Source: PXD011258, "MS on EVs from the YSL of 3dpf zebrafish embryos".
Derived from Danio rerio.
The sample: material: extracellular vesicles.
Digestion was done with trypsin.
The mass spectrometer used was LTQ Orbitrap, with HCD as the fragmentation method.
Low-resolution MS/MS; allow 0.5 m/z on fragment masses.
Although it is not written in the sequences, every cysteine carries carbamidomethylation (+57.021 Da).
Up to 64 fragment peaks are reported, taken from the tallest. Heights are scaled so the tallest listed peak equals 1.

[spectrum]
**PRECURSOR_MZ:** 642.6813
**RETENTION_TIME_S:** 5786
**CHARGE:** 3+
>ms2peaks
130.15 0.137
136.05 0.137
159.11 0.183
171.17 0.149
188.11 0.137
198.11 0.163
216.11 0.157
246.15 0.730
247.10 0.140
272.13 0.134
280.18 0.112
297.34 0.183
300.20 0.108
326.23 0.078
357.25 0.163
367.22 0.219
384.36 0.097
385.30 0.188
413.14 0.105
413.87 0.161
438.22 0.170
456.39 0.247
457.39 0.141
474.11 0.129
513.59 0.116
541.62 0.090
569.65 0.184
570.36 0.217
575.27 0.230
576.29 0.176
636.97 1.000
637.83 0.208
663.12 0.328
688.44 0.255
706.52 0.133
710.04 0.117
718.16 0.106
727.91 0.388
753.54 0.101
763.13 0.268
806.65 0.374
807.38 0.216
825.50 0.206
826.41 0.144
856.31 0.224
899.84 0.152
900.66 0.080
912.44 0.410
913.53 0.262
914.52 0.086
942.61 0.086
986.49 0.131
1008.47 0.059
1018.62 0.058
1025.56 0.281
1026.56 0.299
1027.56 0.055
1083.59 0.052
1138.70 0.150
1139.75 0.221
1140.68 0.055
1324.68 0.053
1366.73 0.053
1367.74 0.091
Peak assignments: 246.15 [y2]; 575.27 [y5]; 688.44 [y6]; 825.50 [y7]; 912.44 [y8]; 1025.56 [y9]; 513.59 [y9²⁺]; 1138.70 [y10]; 1324.68 [y12]; 663.12 [y12²⁺]; 763.13 [y14²⁺]; 806.65 [y15²⁺]; 856.31 [y16²⁺]; 899.84 [y17²⁺]; 216.11 [b2]; 1008.47 [y9-NH3]; 198.11 [b2-H2O]; 1083.59 [b11-H2O]; 188.11 [a2]; 636.97 [prec-H2O³⁺]; 913.53 [y8 iso1]
Assignment: QSVSAESVILSHITIDAR
Estimated confidence: secure, 99%
Modified residues: none
Precursor mass error: +0.1 ppm
Share of listed intensity explained: 47%
Bond coverage: 12 of 17
From protein: Apolipoprotein B-100 (apoba, A0A8N7T7N7)
Residues: 2912-2929
Protein's organism: Danio rerio
Neutral mass: 1925.022 Da
Order taken from the database: A5-E6, S7-V8, T14-D16, A17-R18